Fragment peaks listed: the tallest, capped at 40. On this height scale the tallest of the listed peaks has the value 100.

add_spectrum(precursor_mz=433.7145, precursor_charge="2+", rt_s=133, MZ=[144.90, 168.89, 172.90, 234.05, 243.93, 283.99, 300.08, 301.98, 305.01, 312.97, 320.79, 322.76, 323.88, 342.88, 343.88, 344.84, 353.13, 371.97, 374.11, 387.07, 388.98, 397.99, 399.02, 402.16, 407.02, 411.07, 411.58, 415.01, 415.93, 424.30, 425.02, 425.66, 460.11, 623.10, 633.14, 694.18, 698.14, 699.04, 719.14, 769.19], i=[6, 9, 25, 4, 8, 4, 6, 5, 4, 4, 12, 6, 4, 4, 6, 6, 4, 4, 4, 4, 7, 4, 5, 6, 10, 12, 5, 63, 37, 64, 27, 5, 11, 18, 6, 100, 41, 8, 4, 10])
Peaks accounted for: y2 +SK at 234.05 | y4 +PE at 460.11 | y5 +Y at 623.10 | y6 +A at 694.18 | b2 +TA at 172.90 | b3 +A at 243.93 | b4 +Y at 407.02 | b6 +PE at 633.14 | b4-H2O at 388.98 | a2 at 144.90 | prec-H2O²⁺ at 424.30
Match: TAAYPESK (prob. 0.80)
Neutral mass: 865.414 Da

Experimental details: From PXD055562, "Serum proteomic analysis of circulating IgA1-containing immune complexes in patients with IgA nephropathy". Species of origin: Homo sapiens. Digestion of the proteins employed trypsin. The instrument was LTQ Orbitrap Velos. Fragment masses are of low resolution, good to about 0.5 m/z.